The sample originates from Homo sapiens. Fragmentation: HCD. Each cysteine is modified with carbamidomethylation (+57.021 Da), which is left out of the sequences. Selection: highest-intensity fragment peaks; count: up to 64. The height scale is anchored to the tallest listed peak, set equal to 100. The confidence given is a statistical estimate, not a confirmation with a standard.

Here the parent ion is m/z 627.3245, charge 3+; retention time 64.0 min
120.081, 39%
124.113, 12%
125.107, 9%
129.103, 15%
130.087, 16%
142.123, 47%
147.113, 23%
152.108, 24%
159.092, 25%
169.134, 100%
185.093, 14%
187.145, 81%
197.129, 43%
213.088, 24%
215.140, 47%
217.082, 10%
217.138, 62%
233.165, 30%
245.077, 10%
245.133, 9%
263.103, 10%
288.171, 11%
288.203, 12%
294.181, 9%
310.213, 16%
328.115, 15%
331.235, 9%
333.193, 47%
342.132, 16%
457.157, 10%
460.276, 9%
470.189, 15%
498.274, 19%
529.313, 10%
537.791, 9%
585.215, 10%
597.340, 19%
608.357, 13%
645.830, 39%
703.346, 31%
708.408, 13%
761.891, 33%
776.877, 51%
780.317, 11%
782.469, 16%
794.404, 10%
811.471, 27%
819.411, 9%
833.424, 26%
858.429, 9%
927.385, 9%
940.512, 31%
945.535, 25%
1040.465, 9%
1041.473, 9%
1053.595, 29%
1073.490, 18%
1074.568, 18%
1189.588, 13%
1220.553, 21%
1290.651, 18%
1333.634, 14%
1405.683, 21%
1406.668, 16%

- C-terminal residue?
  K, that is, lysine.

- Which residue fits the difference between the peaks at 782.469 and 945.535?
  Between the peaks lies a gap of 163.066, matching tyrosine (Y), for which the residue mass is 163.063.

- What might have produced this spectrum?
  LTLFDTDEYRPPVWK
ID confidence: 99%

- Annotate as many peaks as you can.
  120.081 [immonium F] | 129.103 [y1-H2O] | 130.087 [y1-NH3] | 147.113 [y1] | 159.092 [immonium W] | 187.145 [a2] | 197.129 [b2-H2O] | 215.140 [b2] | 217.082 [int DT] | 245.077 [int DE] | 263.103 [int FD] | 294.181 [int PPV] | 310.213 [b3-H2O] | 333.193 [y2] | 529.313 [y4] | 537.791 [y8²⁺] | 645.830 [y10²⁺] | 703.346 [y11²⁺] | 776.877 [y12²⁺] | 782.469 [y6] | 833.424 [y13²⁺] | 858.429 [b14-H2O²⁺] | 945.535 [y7] | 1074.568 [y8] | 1290.651 [y10] | 1333.634 [b11-H2O] | 1405.683 [y11]

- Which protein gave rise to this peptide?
  N-chimaerin (CHN1, P15882), residues 3 to 17.

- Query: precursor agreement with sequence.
  The error is 0.0 ppm relative to the theoretical m/z of 627.3245.

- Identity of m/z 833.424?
  mz=833.424; ion=y13²⁺; description=the last 13 residues (LFDTDEYRPPVWK), charge 2+